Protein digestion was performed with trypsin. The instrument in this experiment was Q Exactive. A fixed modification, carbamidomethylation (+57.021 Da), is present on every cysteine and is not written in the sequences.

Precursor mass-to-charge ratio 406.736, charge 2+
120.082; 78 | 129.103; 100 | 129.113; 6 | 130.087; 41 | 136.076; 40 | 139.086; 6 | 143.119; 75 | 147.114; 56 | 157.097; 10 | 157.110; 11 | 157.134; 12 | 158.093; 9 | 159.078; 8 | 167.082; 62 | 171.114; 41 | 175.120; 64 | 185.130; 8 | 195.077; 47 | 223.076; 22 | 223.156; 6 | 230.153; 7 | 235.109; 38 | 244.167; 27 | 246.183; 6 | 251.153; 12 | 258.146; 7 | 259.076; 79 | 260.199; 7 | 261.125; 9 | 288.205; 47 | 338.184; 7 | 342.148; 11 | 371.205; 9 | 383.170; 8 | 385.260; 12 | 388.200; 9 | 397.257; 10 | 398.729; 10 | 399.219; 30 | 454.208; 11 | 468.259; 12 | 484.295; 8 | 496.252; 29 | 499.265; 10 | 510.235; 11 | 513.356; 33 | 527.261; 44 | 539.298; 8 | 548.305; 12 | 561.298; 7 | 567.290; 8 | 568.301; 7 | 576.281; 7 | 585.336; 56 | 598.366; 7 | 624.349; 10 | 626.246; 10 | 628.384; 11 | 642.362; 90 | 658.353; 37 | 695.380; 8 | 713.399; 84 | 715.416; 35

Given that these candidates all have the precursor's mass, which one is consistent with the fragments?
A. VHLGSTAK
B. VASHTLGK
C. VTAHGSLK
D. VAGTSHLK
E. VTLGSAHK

It is D, VAGTSHLK. Count of matched b and y ions: 2 for A, 6 for B, 3 for C, 8 for D and 3 for E.

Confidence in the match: 99%
Peaks accounted for:
129.103	y1-18
130.087	y1-17
143.119	a2
147.114	y1
171.114	b2
260.199	y2
338.184	internal-SHL
383.170	internal-GTSH
397.257	y3
484.295	y4
585.336	y5
624.349	y6-18
642.362	y6
713.399	y7